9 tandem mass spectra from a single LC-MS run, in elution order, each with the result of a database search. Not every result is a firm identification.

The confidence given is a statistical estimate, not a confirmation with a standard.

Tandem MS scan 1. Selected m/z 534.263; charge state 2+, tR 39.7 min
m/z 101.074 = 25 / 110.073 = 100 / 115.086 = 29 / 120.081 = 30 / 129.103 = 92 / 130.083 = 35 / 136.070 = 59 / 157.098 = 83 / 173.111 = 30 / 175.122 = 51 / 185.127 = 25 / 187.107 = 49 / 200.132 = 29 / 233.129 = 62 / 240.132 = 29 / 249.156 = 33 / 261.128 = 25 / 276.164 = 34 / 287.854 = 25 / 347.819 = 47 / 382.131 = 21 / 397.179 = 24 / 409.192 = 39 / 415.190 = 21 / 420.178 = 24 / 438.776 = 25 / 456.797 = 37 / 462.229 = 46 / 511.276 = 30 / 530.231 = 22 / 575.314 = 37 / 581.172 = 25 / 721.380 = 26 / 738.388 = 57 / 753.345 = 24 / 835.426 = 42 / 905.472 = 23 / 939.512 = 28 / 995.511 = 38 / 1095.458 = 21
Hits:
  TMPYLGETR (prob. 0.99)
Explained intensity: 18%
Assignments: 175.122 y1 | 276.164 y2 | 462.229 y4 | 575.314 y5 | 738.388 y6 | 835.426 y7

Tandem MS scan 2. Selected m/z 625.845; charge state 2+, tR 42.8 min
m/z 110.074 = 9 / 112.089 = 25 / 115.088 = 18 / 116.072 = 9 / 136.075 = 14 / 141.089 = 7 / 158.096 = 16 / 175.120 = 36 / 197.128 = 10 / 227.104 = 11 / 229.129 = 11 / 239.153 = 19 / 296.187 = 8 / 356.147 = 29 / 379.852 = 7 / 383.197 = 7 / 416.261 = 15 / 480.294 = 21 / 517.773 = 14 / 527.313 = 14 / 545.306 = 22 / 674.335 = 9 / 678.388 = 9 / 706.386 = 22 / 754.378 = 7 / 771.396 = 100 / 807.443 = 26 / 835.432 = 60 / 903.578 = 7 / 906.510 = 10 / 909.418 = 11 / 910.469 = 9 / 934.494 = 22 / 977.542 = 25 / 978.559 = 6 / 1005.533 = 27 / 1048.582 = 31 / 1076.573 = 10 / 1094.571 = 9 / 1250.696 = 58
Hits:
  (pyro)-QLVRPEEVAAR (prob. 0.99)
Explained intensity: 64%
Assignments: 175.120 y1 | 416.261 y4 | 545.306 y5 | 674.335 y6 | 771.396 y7 | 480.294 b4 | 706.386 b6 | 835.432 b7 | 934.494 b8 | 1005.533 b9 | 1076.573 b10 | 229.129 y2-NH3 | 754.378 y7-NH3 | 910.469 y8-NH3 | 197.128 a2 | 678.388 a6 | 906.510 a8 | 977.542 a9 | 1048.582 a10 | 227.104 internal PE | 356.147 internal PEE

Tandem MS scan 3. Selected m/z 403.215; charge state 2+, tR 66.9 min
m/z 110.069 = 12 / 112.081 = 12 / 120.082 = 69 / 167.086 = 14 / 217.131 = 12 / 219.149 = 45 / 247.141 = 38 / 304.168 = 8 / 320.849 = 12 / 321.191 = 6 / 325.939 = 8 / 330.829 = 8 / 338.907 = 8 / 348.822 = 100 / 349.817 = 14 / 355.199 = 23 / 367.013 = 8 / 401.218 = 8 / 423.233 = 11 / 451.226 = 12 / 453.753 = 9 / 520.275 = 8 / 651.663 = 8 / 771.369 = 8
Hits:
  FVGFPPAA (prob. 0.90)
Explained intensity: 44%
Assignments: 355.199 y4 | 247.141 b2 | 304.168 b3 | 451.226 b4 | 219.149 a2 | 401.218 internal VGFP | 120.082 imm F

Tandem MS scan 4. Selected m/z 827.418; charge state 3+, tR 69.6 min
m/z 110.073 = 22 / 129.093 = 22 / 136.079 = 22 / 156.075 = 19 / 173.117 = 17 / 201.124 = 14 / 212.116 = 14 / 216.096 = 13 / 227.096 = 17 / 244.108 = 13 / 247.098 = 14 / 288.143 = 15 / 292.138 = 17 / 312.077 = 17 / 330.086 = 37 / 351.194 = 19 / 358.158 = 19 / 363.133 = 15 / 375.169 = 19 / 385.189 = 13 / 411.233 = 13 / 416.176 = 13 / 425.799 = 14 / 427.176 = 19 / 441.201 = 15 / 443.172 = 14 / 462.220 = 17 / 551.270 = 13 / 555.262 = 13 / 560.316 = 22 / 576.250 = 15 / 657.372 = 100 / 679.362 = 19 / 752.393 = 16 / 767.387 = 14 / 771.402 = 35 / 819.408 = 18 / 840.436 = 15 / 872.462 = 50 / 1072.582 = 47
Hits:
  GKLTMDDYQGVTVSLTNPGGIGTR (prob. 0.60)
  anything else (prob. 0.40)
Assignments: 560.316 y6 | 657.372 y7 | 771.402 y8 | 872.462 y9 | 1072.582 y11

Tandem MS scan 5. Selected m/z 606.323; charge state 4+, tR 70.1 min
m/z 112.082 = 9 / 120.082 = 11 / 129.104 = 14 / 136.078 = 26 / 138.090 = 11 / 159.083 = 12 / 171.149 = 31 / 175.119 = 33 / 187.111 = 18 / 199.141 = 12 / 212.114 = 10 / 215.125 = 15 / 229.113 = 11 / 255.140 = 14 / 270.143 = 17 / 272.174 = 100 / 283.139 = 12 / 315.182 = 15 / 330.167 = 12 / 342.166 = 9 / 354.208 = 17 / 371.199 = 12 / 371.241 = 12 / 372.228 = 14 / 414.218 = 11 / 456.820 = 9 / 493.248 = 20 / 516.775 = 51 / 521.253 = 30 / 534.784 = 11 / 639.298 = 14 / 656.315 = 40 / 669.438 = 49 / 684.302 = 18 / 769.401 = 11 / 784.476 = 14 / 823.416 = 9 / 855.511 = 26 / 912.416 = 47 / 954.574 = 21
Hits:
  RGSGYYIDVGASELVADGKIPVR (prob. 0.90)
Explained intensity: 42%
Assignments: 175.119 y1 | 371.241 y3 | 669.438 y6 | 784.476 y7 | 855.511 y8 | 954.574 y9 | 521.253 b5 | 684.302 b6 | 912.416 b8 | 354.208 y3-NH3 | 656.315 a6 | 330.167 internal SEL | 136.078 imm Y

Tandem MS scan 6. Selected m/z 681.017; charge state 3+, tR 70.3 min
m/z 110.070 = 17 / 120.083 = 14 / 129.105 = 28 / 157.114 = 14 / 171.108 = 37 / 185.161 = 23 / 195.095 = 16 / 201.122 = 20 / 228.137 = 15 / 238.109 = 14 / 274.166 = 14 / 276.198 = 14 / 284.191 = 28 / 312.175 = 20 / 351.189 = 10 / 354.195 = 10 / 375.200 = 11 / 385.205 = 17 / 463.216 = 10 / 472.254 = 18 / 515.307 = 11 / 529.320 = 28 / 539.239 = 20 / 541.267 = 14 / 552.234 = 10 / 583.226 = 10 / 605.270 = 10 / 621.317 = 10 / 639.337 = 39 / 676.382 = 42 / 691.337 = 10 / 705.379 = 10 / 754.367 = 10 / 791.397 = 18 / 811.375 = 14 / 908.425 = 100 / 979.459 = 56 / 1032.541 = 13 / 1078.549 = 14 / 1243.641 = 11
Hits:
  GVVEGGGELPNGAIDFGPTVR (prob. 0.90)
Explained intensity: 16%
Assignments: 676.382 y6 | 791.397 y7 | 1032.541 y10 | 1243.641 y12 | 385.205 b4 | 228.137 y4-NH3²⁺ | 120.083 imm F

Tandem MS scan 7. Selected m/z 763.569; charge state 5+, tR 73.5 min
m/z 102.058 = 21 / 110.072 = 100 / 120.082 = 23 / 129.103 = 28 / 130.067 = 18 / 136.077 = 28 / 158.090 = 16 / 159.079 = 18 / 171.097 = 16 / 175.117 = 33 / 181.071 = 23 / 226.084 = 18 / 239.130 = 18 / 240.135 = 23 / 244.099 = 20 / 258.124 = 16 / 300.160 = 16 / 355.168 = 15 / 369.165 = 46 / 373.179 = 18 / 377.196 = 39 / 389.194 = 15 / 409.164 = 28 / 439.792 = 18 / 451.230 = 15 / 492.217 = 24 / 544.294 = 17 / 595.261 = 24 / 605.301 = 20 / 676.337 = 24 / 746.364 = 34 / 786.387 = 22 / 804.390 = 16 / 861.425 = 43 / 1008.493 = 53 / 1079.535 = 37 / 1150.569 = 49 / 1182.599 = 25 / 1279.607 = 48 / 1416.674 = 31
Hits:
  NEDSGEAVQKYTNGGAHGVLVTAVHEAAFGQALDMAR (prob. 0.90)
Explained intensity: 57%
Assignments: 175.117 y1 | 377.196 y3 | 492.217 y4 | 605.301 y5 | 676.337 y6 | 804.390 y7 | 861.425 y8 | 1008.493 y9 | 1079.535 y10 | 1150.569 y11 | 1279.607 y12 | 1416.674 y13 | 158.090 y1-NH3 | 786.387 y7-H2O | 226.084 b2-H2O | 110.072 imm H | 120.082 imm F | 136.077 imm Y

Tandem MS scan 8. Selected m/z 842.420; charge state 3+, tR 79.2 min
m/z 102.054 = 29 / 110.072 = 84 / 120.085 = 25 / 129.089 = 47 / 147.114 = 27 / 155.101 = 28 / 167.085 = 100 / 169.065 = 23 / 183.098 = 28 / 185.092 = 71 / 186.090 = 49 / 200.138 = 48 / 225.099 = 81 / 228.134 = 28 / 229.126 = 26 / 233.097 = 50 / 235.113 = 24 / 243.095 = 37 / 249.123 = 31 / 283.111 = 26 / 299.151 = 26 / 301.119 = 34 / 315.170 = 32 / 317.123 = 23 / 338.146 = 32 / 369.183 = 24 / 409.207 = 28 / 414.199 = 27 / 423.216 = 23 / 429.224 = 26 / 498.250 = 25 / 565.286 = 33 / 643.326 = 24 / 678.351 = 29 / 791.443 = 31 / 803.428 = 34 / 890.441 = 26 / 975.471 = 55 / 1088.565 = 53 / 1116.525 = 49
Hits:
  EMGQNSINLAEHLLGDQLSDNVK (prob. 0.60)
  anything else (prob. 0.40)
Assignments: 147.114 y1 | 803.428 y7 | 975.471 y9 | 1088.565 y10 | 229.126 y4-H2O²⁺ | 102.054 a1 | 233.097 a2 | 338.146 internal AEH | 414.199 internal LGDQ | 110.072 imm H

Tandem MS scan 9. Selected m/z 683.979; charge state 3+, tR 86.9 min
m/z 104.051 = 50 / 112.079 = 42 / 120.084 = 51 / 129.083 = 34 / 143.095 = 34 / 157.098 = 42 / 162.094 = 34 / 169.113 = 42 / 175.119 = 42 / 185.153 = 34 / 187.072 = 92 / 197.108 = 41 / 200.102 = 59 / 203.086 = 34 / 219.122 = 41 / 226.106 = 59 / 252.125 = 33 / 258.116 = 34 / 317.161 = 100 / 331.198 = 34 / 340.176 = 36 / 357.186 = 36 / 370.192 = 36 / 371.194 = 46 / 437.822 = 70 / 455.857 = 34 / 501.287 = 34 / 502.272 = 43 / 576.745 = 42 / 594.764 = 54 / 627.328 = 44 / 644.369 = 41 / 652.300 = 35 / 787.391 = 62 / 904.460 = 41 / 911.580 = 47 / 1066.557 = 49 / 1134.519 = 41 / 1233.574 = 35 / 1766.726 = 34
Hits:
  DAASAAQMAVDDMENEILR (prob. 0.90)
Explained intensity: 19%
Assignments: 175.119 y1 | 644.369 y5 | 904.460 y7 | 1134.519 y9 | 1233.574 y10 | 187.072 b2 | 104.051 imm M

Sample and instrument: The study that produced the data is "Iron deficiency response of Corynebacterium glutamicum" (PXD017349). Derived from Corynebacterium glutamicum ATCC 13032. The study examines how the soil bacterium Corynebacterium glutamicum adjusts its proteome to iron limitation during growth in glucose minimal medium. Wild-type cells were grown with regular (36 µM) or low (1 µM) iron in biological triplicates, with technical replicates, and harvested in late exponential phase. They were analysed by shotgun nanoLC-MS/MS and SWATH-MS quantification. Sample conditions: strain: ATCC 13032; genotype: wild type; material: cells; medium: glucose minimal medium; time: late exponential phase; treatment: regular iron; dose: 36 µM iron. Proteins were cut into peptides with trypsin. Acquired on TripleTOF 6600.